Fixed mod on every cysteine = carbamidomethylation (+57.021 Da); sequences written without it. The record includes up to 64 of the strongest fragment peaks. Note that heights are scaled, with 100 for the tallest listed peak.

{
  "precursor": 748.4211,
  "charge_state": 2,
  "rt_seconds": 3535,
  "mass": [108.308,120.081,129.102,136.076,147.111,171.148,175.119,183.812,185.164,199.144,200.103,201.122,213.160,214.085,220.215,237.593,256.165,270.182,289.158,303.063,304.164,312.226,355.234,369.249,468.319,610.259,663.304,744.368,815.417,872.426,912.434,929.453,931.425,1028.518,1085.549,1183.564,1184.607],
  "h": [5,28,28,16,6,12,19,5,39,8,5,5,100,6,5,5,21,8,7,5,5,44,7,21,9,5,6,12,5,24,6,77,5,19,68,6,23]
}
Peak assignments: 175.119 = y1 +R | 289.158 = y2 +N | 744.368 = y7 | 815.417 = y8 +A | 872.426 = y9 +G | 929.453 = y10 +G | 1028.518 = y11 +V | 1085.549 = y12 +G | 1184.607 = y13 +V | 213.160 = b2 +IV | 312.226 = b3 +V | 468.319 = b5 +VG | 912.434 = y10-NH3 | 185.164 = a2 | 171.148 = int(VV-CO) | 199.144 = int(VV) | 256.165 = int(VVG) | 355.234 = int(VVVG)
Possible sequences:
- IVVVGVGGAGNNAVNR: 0.99
Backbone bonds with an ion: 10 of 15
Stretches of unproven order: I1-V2, G10-V14

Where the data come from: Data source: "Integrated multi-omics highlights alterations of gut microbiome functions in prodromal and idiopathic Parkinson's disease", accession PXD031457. Sample details: organism: human gut metagenome; material: feces. Protease for the digest: trypsin. Instrument = Q Exactive HF.